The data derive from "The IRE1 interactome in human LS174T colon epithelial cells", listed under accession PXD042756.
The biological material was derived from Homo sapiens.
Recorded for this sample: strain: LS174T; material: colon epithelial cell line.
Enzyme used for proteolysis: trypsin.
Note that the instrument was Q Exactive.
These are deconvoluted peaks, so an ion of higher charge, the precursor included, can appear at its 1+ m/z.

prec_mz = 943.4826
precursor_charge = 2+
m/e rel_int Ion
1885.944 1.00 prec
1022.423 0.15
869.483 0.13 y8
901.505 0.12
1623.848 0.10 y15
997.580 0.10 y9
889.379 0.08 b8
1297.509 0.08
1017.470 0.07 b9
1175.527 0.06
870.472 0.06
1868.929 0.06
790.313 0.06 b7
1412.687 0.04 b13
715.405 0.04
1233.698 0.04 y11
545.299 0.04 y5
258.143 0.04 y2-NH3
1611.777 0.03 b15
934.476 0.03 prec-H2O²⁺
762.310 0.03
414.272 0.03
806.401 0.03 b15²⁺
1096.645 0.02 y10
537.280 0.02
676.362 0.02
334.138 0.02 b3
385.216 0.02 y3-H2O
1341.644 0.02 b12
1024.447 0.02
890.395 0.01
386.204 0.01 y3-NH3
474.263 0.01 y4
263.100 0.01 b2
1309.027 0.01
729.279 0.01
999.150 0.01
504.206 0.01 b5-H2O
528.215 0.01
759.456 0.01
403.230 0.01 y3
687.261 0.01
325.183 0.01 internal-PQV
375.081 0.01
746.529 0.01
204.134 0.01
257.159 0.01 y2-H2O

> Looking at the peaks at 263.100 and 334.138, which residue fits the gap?
Measured gap 71.038 versus residue mass 71.037: a match to alanine (A).

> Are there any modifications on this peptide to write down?
None to report.

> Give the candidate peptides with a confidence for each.
FDATSMHVKPQVAAQQK
Certainty: secure

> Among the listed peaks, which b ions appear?
b2, b3, b7, b8, b9, b12, b13 and b15.

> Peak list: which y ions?
y3, y4, y5, y8, y9, y10, y11 and y15.

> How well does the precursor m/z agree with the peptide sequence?
The theoretical value, m/z 943.4831, yields a relative error of -0.5 ppm.

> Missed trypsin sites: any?
No missed sites.